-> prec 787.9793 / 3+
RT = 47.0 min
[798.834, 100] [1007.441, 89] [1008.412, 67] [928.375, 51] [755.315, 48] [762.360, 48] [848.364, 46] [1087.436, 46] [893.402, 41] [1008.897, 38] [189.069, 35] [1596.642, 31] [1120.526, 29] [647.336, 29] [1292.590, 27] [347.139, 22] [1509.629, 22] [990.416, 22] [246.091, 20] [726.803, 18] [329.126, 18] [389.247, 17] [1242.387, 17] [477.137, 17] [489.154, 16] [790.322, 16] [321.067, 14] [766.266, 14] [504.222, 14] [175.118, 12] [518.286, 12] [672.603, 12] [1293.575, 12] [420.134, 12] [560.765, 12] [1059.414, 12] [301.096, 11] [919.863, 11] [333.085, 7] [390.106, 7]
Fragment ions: 389.247 is y3 +NKK, 518.286 is y4 +E, 647.336 is y5 +E, 762.360 is y6 +D, 893.402 is y7 +M, 1007.441 is y8 +N, 504.222 is y8(2+), 1120.526 is y9 +I, 560.765 is y9(2+), 1292.590 is y11 +GD, 726.803 is y12(2+) +C[Carbamidomethyl], 1509.629 is y13 +G, 755.315 is y13(2+), 1596.642 is y14 +S, 798.834 is y14(2+), 848.364 is y15(2+) +V, 928.375 is y16(2+) +C[Carbamidomethyl], 1008.412 is y17(2+) +C[Carbamidomethyl], 1087.436 is y19(2+) +GT, 189.069 is b2 +GM, 246.091 is b3 +G, 347.139 is b4 +T, 766.266 is b7 +C[Carbamidomethyl]C[Carbamidomethyl]V, 1242.387 is b12, 990.416 is y8-NH3, 790.322 is y14-NH3(2+), 919.863 is y16-NH3(2+), 329.126 is b4-H2O, 489.154 is b5-H2O, 321.067 is C[Carbamidomethyl]C[Carbamidomethyl] internal, 333.085 is C[Carbamidomethyl]GD internal, 390.106 is GC[Carbamidomethyl]GD internal, 420.134 is C[Carbamidomethyl]C[Carbamidomethyl]V internal
Peptide call: GMGTC[Carbamidomethyl]C[Carbamidomethyl]VSGC[Carbamidomethyl]GDINMDEENKK
Certainty: 99%
Other candidates: none found
Formula: C89H148N28O37S5
Mass error: -0.1 ppm
Matched intensity: 90%
Backbone bonds with an ion: 16 of 20
Neutral mass: 2360.916 Da
Order not fixed by the main ion series: G1-M2, G11-D12, N19-K21

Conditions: The proteins had been digested by trypsin.